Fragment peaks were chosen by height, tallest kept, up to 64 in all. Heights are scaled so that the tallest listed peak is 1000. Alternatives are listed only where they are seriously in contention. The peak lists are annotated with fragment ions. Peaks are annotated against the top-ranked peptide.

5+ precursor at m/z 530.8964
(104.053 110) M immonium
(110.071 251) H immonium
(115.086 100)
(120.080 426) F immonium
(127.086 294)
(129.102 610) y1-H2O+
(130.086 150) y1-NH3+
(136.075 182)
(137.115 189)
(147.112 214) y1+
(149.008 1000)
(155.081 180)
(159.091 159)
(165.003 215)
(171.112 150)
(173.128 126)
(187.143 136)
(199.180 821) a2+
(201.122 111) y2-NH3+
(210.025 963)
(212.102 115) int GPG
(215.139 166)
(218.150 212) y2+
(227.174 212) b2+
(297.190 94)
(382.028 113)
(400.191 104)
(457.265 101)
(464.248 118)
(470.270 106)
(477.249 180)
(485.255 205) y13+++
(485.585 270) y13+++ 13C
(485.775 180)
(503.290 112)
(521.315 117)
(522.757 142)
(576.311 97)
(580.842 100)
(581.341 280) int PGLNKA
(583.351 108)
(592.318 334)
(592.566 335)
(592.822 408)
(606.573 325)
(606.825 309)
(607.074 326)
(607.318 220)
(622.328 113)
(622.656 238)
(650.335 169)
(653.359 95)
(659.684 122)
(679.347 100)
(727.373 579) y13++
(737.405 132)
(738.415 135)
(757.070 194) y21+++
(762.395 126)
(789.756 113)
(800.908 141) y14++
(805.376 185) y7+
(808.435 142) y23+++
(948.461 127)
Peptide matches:
- ILGPGLNKAGKFPSLLTHNENMVAK selected as M+1, probability 85%
Modified residues: none | Molecular formula: C119H197N33O33S | Intensity explained: 36% | Backbone bonds with an ion: 7 of 24 | From protein: Large ribosomal subunit protein uL1 (RPL10A, P62906) | Residues: 123-147 | Organism: Homo sapiens | Precursor neutral mass: 2649.446 Da (M+1 peak) | Order not fixed by the main ion series: G3-P4, G5-K11, P13-H18, N19-V23
Another precursor seems to contribute: LGEWVGLC(cam)K, 2+, precursor 531.28. Ions: b2+ (171.11), y4+ (477.25), y5+ (576.31), y6+ (762.40), y8+ (948.46)

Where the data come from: The origin of the sample is Homo sapiens. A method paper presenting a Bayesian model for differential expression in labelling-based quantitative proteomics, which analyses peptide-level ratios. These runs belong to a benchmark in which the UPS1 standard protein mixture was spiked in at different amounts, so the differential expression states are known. Sample details: material: UPS1 protein standard spike-in; dose: 600 fmol UPS1; method: Q Exactive shotgun LC-MS/MS. The digesting enzyme was trypsin. The peptide ions were fragmented by HCD.